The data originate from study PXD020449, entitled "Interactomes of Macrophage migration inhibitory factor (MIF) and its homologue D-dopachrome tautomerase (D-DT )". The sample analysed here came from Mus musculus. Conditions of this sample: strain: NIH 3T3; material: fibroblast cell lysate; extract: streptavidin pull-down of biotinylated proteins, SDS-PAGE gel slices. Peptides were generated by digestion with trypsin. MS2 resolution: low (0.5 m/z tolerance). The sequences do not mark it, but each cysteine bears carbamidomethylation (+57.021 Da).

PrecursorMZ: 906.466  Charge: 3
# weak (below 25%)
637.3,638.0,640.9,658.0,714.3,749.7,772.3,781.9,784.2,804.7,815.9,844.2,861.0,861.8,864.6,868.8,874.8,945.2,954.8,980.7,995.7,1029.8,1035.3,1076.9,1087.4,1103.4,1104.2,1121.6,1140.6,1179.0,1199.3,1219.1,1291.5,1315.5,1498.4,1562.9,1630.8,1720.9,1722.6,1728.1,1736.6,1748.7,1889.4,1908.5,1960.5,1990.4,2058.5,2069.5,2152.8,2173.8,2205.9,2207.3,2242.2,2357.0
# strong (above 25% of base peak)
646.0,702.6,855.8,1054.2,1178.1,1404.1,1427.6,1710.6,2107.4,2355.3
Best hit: DAVLLVFANKQDLPNAM(ox)NAAEITDK
How sure: probable, 90%
Other contenders: none close
Mods: oxidation on M17; Chemical formula: C118H193N31O40S; Calculated mass: 2716.3742 Da; Share of listed intensity explained: 35%; Backbone bonds with an ion: 8 of 24; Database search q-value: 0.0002; Neutral mass: 2716.376 Da; Residues whose order the peaks leave open: D1-V6, N9-D12, P14-A16, M17-E21, T23-K25
Marked peaks:
- y12(2+), 646.0
- y13, 1404.1
- y13(2+), 702.6
- y17(2+), 945.2
- y18(2+), 980.7
- y19, 2107.4
- y19(2+), 1054.2
- b12(2+), 658.0
- b16(2+), 855.8
- b21, 2242.2
- b21(2+), 1121.6
- b22, 2355.3
- b22(2+), 1178.1